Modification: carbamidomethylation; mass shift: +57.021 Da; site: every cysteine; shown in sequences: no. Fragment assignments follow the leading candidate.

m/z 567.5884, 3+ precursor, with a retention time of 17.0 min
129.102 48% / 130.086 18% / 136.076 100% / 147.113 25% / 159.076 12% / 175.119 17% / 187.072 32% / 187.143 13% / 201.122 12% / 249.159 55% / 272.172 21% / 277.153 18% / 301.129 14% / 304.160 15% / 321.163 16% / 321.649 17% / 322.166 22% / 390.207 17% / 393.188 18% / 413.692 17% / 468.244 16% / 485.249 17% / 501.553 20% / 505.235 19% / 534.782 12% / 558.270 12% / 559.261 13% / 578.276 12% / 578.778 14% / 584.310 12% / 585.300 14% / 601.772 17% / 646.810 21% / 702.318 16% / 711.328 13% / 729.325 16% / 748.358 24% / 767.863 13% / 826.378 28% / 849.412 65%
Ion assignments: 175.119 -> y1 +R; 390.207 -> y4 +AGS; 505.235 -> y5 +D; 321.649 -> y6 2+ +H; 729.325 -> y7 +S; 826.378 -> y8 +P; 413.692 -> y8 2+; 501.553 -> y14 3+; 136.076 -> Y immonium
Best match: TPHYGSMTPSHDAGSR, probability 90%
Mods: none
Elemental formula: C70H105N23O25S
Calculated monoisotopic mass: 1699.7373 Da
Share of listed intensity explained: 28%
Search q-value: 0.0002

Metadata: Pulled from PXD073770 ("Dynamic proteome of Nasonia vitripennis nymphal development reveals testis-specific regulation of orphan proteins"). Sample from Nasonia vitripennis. Proteins were digested with trypsin. Measurements were performed with Q Exactive HF as the instrument.